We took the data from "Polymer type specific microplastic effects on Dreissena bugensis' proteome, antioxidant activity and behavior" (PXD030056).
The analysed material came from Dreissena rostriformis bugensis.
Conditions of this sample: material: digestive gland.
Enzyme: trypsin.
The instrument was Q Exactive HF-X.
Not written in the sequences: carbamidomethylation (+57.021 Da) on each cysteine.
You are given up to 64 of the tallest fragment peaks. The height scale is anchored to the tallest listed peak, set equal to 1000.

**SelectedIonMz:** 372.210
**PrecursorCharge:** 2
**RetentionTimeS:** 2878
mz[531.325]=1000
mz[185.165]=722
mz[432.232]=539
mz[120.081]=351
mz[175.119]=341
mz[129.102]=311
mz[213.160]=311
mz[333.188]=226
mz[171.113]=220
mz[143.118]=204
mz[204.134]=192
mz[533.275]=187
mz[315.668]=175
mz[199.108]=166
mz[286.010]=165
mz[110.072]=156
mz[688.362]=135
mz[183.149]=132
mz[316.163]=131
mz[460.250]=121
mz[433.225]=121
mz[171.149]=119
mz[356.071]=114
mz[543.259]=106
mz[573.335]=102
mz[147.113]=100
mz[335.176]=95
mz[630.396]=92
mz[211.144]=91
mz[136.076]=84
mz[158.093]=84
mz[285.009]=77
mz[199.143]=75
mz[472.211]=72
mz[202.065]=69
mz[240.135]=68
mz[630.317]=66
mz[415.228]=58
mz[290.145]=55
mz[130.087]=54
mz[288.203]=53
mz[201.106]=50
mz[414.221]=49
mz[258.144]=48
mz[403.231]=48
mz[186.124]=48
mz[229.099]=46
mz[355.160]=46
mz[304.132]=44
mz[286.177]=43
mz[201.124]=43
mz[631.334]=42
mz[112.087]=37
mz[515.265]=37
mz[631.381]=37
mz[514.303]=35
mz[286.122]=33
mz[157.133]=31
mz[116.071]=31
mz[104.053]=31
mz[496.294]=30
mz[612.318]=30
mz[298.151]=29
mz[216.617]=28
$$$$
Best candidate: LPTPMGK (firm)
Mods: none
Molecular formula: C33H58N8O9S
Backbone bonds with an ion: 6 of 6
From protein: 2-hydroxyacyl-CoA lyase 1 (DPMN_064426, A0A9D4CDK3)
Location: 237-243
Observed mass: 742.405 Da
Order not shown by the fragments: none
Peak annotations: 432.232: y4 | 129.102: y1-H2O | 204.134: y2 | 533.275: y5 | 315.668: y6 2+ | 183.149: a2 | 147.113: y1 | 335.176: y3 | 211.144: b2 | 130.087: y1-NH3 | 186.124: y2-H2O | 515.265: y5-H2O | 286.122: internal-PMG | 104.053: imm. M | 612.318: y6-H2O | 216.617: y4 2+